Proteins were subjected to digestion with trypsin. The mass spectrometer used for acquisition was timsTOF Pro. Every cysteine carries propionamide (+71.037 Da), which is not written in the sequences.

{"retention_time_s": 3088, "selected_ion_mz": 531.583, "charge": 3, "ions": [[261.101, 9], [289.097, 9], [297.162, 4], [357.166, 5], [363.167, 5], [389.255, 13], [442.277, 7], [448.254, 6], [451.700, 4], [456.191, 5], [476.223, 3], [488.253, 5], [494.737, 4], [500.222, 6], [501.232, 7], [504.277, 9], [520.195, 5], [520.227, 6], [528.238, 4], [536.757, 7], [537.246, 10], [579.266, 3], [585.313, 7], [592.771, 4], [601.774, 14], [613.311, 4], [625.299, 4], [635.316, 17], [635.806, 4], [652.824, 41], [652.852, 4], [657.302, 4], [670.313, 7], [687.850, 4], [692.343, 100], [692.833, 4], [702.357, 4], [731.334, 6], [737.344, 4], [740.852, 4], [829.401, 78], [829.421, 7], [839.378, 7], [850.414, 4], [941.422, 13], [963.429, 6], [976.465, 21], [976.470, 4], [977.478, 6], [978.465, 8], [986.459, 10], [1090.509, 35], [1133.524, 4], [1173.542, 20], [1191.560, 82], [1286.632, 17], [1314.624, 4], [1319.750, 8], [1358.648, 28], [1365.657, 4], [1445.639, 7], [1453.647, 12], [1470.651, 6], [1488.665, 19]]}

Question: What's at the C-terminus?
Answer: Arginine, i.e. R.

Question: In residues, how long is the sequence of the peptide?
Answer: 13 residues.

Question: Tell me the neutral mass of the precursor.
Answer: 1591.727 Da, where the mass equals 3 times (m/z − 1.00728).

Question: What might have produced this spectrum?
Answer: NCLTNFHGMDLTR
Reliability: 99%

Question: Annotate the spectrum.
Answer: a2 (261.10), b2 (289.10), int(TNF) (363.17), y3 (389.26), int(TNFH) (500.22), y4 (504.28), y9-H2O²⁺ (536.76), y9-NH3²⁺ (537.25), y5 (635.32), y11²⁺ (652.82), y6 (692.34), y12-NH3²⁺ (731.33), y7 (829.40), y8 (976.47), y9 (1090.51), y10-H2O (1173.54), y10 (1191.56), y11-H2O (1286.63)

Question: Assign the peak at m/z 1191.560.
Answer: Peak m/z 1191.560 -> y10: the last 10 residues (TNFHGMDLTR), charge 1+.